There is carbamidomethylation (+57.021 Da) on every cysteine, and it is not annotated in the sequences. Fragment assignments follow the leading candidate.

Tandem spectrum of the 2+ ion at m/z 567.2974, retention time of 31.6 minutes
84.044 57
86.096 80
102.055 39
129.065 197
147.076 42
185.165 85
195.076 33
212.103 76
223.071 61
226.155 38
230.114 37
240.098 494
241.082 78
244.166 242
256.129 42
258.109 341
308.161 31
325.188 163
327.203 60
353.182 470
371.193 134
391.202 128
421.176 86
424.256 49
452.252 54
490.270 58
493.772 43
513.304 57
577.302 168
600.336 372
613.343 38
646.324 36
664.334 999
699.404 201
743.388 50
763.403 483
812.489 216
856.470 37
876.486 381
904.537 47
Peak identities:
y(2) +PK	244.166
y(3) +M(+15.99)	391.202
y(4) +V	490.270
y(5) +S	577.302
y(6) +S	664.334
y(7) +V	763.403
y(8) +L	876.486
b(2) +EQ	258.109
b(3) +L	371.193
b(7)	743.388
y(2)-H2O	226.155
y(3)-CH4SO	327.203
y(5)-CH4SO	513.304
y(6)-CH4SO	600.336
y(6)-H2O	646.324
y(7)-CH4SO	699.404
y(8)-CH4SO	812.489
y(9)-H2O++	493.772
b(2)-H2O	240.098
b(2)-NH3	241.082
b(3)-H2O	353.182
b(4)-H2O	452.252
a(1)	102.055
a(2)	230.114
internal SSVM(+15.99)	421.176
immonium E-H2O	84.044
immonium L/I	86.096
Top hit: EQLVSSVM(+15.99)PK, firm
Formula: C48H84N12O17S; Error: +0.4 ppm; Share of listed intensity explained: 86%; Cleavages seen: 7 of 9; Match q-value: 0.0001

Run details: Taxon: Lathyrus oleraceus. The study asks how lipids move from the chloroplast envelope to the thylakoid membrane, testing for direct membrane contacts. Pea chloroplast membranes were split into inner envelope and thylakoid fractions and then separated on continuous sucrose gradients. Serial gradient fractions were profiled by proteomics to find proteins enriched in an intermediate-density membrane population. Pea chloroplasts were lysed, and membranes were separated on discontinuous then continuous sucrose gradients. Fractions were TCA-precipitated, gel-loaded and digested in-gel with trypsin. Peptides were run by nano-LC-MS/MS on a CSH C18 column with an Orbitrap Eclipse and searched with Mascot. Sample conditions: material: chloroplast membrane fraction; extract: sucrose gradient membrane fraction, in-gel tryptic digest. The peptides come from proteins digested with trypsin. For these measurements the instrument was Orbitrap Eclipse.